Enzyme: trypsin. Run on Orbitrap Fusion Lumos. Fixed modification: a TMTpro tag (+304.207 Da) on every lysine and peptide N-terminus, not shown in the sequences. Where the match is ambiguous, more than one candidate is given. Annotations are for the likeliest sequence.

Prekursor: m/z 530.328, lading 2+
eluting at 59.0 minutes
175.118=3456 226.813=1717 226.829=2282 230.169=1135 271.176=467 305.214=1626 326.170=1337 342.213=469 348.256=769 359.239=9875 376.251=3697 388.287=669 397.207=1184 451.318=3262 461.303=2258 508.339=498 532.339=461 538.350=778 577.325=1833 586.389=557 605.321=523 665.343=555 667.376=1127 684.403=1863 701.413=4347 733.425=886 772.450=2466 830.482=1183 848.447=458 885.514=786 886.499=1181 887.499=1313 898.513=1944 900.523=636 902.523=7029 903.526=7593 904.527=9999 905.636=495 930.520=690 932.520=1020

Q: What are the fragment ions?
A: 175.118 [y1 +R]; 359.239 [y3 +AL]; 684.403 [y6 +PLD]; 376.251 [b1 +A]; 586.389 [b3 +PL]; 701.413 [b4 +D]; 772.450 [b5 +A]; 271.176 [y2-NH3]; 342.213 [y3-NH3]; 667.376 [y6-NH3]; 348.256 [a1]; 326.170 [internal PLD]; 397.207 [internal PLDA]; 305.214 [cleaved tag]

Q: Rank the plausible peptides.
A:
1. APLDALR (prob. 95%)

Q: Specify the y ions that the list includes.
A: y1, y3 and y6.

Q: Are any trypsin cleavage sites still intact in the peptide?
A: There are none.

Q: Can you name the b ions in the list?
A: b1, b3, b4 and b5.